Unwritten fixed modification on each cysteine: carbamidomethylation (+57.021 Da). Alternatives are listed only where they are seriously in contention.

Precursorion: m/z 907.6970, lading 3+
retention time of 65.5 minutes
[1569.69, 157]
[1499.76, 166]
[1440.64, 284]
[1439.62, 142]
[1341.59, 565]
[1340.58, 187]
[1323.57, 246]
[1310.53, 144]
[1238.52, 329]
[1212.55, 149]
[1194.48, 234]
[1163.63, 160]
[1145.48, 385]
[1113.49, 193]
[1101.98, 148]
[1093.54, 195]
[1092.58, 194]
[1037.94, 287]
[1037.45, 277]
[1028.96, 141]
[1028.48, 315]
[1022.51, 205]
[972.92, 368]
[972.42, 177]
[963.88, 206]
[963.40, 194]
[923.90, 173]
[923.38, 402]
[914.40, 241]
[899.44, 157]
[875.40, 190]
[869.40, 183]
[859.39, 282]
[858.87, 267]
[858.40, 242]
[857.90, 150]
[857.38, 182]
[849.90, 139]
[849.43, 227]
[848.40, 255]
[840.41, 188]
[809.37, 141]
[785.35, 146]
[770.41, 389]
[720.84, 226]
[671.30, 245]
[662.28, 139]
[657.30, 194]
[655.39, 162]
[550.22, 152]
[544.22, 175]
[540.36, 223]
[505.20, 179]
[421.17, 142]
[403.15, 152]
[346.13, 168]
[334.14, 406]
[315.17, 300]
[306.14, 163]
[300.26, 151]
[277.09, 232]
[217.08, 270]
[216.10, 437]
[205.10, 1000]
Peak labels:
205.10	b2
217.08	internal-ES
277.09	internal-EM[+15.9949]
306.14	a3
334.14	b3
346.13	internal-ESE
421.17	b4
505.20	internal-EVEM[+15.9949]
540.36	y4
550.22	b5
655.39	y5
671.30	y11-H3PO4++
720.84	y12-H3PO4++
770.41	y6
785.35	y13-H3PO4++
858.87	y14-H3PO4++
972.92	y16-H3PO4++
1037.45	y17-H3PO4++
1101.98	y18-H3PO4++
1145.48	y19-H3PO4++
1194.48	y19++
1212.55	y10-H3PO4
1238.52	y21-H3PO4++
1310.53	y10
1341.59	y11-H3PO4
1569.69	y13-H3PO4
Top hit: FGESEEVEM[+15.9949]EVES[+79.9663]DEEDDK[+4.0251]QEK[+4.0251]
Confidence in the match: 99%
Not ruled out: n/a
Chemical formula: C106H154[2H]8N25O54PS
Calculated mass: 2720.0659 Da
Error: +1.2 ppm
Cleavages seen: 8 of 21
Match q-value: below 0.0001
Protein match: Splicing factor 3A subunit 1 (SF3A1, Q15459)

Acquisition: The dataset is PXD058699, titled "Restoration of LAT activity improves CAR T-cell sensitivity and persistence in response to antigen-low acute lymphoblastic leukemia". This sample is of Homo sapiens origin. Sample conditions: strain: Jurkat (CD22BBz CAR clone) co-incubated with NALM6; material: cells; time: 15 min co-incubation; extract: phosphopeptides (TiO2 and Fe-NTA enrichment); fraction: high pH fraction 5. Proteins were digested with trypsin. The fragmentation method was HCD, and the measurements were made on Q Exactive HF-X.